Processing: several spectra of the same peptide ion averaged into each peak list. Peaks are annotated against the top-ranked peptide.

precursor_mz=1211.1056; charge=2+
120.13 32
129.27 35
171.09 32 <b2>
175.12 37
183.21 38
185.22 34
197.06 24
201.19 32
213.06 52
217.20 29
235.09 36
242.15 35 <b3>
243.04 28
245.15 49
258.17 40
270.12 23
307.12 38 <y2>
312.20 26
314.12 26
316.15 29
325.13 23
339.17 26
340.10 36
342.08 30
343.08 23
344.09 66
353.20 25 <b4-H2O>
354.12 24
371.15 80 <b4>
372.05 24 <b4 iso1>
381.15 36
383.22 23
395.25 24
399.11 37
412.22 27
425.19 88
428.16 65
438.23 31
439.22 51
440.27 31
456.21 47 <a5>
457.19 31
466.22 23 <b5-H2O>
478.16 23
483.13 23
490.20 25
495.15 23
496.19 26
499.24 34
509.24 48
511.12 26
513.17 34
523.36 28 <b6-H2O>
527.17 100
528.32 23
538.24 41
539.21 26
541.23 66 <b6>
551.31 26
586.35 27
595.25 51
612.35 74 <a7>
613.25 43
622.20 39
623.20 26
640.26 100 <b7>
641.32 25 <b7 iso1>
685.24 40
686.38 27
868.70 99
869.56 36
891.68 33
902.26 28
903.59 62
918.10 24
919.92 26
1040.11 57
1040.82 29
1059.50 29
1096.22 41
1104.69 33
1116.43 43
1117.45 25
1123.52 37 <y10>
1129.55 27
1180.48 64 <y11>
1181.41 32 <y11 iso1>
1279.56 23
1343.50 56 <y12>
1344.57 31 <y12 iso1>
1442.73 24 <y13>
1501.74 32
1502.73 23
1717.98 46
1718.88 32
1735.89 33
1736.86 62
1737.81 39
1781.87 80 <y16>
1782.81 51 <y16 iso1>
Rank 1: LGAELGVPIEVYGPEATM[+15.9949]TGIC[+57.0215]K, probability 0.90
Molecular formula: C106H173N25O35S2
Theoretical neutral mass: 2420.1967 Da
Matched intensity: 25%
Cleavages seen: 10 of 22

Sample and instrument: The biological source of the sample is Zea mays. MS/MS fragmentation: HCD. Expect fragment mass errors of up to 0.5 m/z.